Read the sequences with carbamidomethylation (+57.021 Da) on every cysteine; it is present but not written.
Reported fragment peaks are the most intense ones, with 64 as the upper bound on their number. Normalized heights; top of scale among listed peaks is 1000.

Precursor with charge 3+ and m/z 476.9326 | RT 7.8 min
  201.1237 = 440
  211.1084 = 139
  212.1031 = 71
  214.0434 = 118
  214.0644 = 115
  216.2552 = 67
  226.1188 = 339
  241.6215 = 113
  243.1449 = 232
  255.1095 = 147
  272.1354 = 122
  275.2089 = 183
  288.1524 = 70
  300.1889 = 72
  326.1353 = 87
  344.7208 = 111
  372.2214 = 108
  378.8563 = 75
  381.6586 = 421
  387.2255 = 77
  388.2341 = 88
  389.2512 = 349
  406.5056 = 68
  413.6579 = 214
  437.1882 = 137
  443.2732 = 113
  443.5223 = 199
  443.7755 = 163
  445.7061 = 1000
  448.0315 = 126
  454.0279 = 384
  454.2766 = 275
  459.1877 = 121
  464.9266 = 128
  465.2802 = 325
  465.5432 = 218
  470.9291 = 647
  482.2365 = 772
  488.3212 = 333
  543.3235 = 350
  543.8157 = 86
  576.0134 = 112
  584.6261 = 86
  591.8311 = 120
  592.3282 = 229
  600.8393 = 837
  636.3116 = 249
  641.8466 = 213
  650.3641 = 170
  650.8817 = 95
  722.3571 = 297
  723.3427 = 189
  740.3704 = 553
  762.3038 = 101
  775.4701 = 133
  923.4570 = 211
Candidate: EVDRPGSK[+72.0211]VNKK (0.75)
Labelled peaks: 201.1237 [a2], 211.1084 [b2-H2O], 241.6215 [b4-H2O++], 243.1449 [internal NK], 272.1354 [internal DR], 275.2089 [y2], 326.1353 [b3-H2O], 344.7208 [y5++], 372.2214 [y3-NH3], 387.2255 [internal SK[+72.0211]V], 388.2341 [y6++], 389.2512 [y3], 465.2802 [y8++], 470.9291 [p-H2O+++], 482.2365 [b4-H2O], 488.3212 [y4], 543.3235 [y9++], 591.8311 [y10-H2O++], 592.3282 [y10-NH3++], 600.8393 [y10++], 636.3116 [b6-H2O], 641.8466 [b11++], 650.3641 [y11++], 723.3427 [b7-H2O], 775.4701 [y6], 923.4570 [b8-H2O]

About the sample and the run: Material from Homo sapiens was analysed. Experimental condition: strain: HepG2; material: cells; health: hepatoblastoma; genotype: SIRT1 knockout; extract: lysine lactylation peptide enrichment (pan anti-Kla). The proteins were cleaved with trypsin. Which instrument and fragmentation? Q Exactive HF and HCD.